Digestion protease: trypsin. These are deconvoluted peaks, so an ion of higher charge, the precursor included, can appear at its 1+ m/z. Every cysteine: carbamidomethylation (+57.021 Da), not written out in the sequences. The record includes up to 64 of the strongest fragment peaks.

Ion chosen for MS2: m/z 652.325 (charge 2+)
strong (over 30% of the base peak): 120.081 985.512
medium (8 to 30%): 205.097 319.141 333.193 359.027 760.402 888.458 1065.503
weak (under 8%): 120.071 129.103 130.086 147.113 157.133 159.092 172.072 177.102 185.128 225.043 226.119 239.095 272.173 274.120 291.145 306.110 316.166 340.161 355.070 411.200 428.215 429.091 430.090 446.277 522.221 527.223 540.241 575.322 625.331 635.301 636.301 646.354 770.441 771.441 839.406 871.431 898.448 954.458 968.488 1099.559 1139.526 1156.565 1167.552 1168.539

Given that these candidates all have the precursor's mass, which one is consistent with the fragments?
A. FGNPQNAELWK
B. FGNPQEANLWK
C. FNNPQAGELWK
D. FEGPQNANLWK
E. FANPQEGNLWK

Candidate A. Matched b and y ion counts: 12 for A, 10 for B, 5 for C, 4 for D and 4 for E.

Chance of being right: 99%
Marked peaks: 120.081 -> immonium F, 129.103 -> y1-H2O, 130.086 -> y1-NH3, 147.113 -> y1, 159.092 -> immonium W, 172.072 -> internal GN, 177.102 -> a2, 205.097 -> b2, 226.119 -> internal PQ, 291.145 -> a3, 316.166 -> y2-NH3, 319.141 -> b3, 333.193 -> y2, 340.161 -> internal NPQ, 411.200 -> internal PQNA, 428.215 -> internal NAEL, 446.277 -> y3, 527.223 -> b5-NH3, 540.241 -> internal PQNAE, 575.322 -> y4, 646.354 -> y5, 760.402 -> y6, 871.431 -> y7-NH3, 888.458 -> y7, 968.488 -> y8-NH3, 985.512 -> y8, 1099.559 -> y9, 1139.526 -> b10-H2O, 1156.565 -> y10